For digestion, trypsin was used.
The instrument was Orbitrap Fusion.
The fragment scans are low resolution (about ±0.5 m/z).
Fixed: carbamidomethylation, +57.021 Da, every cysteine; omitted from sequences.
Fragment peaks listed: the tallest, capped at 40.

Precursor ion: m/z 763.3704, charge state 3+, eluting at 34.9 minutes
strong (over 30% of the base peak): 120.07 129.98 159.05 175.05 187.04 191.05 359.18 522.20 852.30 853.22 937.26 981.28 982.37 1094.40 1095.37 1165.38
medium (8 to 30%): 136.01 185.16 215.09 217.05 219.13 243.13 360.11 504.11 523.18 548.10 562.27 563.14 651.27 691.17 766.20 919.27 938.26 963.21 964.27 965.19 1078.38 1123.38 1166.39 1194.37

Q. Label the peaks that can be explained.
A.
  120.07 Imm-F
  136.01 Imm-Y
  159.05 Imm-W
  175.05 y1
  191.05 a2
  219.13 b2
  359.18 y3
  504.11 y4-H2O
  522.20 y4
  523.18 y4 isotope
  562.27 b10(2+) or b6
  651.27 y5
  691.17 b7
  852.30 y7
  853.22 y7 isotope
  937.26 b9
  938.26 b9 isotope
  963.21 y16(2+) or y8-H2O
  964.27 y8-NH3
  965.19 y8-NH3 isotope
  981.28 y8
  982.37 y8 isotope
  1094.40 y9
  1095.37 y9 isotope
  1123.38 b10
  1165.38 y10
  1166.39 y10 isotope
  1194.37 b11

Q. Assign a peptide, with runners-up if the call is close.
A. AFGSAQEFVWALESNEYAIR [99%]

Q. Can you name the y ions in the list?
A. y1, y3, y4, y5, y7, y8, y9 and y10.

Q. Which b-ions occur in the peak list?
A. b2, b7, b9, b10 and b11.